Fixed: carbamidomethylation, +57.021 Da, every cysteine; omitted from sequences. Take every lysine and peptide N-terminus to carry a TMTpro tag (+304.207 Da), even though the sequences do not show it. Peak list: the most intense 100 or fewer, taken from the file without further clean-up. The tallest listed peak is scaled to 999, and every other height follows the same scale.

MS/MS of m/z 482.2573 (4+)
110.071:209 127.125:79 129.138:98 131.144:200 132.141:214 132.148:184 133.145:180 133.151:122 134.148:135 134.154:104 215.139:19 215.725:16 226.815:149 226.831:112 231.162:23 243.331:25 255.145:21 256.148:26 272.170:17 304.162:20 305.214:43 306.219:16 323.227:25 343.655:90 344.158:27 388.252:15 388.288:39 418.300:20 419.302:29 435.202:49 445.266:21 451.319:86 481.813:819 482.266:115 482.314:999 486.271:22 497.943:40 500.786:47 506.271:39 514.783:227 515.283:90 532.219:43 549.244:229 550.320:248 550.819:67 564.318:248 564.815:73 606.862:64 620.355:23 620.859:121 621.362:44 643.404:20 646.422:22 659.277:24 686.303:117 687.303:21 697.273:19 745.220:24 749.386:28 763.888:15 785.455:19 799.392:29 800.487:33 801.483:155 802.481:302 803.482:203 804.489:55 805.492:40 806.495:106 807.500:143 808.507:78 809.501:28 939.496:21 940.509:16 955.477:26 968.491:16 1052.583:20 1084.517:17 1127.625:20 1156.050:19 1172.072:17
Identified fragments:
304.162	y2 +ER
435.202	y3 +M
549.244	y4 +N
686.303	y5 +H
343.655	y5²⁺
799.392	y6 +L
955.477	y8 +GV
1084.517	y9 +E
231.162	b1²⁺ +R
486.271	b5²⁺
514.783	b6²⁺ +G
1127.625	b7 +V
564.318	b7²⁺
620.859	b8²⁺ +L
497.943	b10³⁺ +HN
532.219	y4-NH3
506.271	b6-NH3²⁺
110.071	imm. H
305.214	cleaved tag
127.125	reporter
129.138	reporter
131.144	reporter
132.141	reporter
132.148	reporter
133.145	reporter
133.151	reporter
134.148	reporter
134.154	reporter
306.219	cleaved tag iso1
344.158	y5²⁺ iso1
515.283	b6²⁺ iso1
564.815	b7²⁺ iso1
621.362	b8²⁺ iso1
687.303	y5 iso1
Peptide call: RHPFEGVLHNMER 0.99
Modified residues: only the fixed ones; Cleavages seen: 9 of 12; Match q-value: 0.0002; Observed mass: 1925.000 Da; Order not shown by the fragments: H2-F4, E12-R13

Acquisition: Digestion enzyme: trypsin. Analysis was carried out on Orbitrap Fusion Lumos.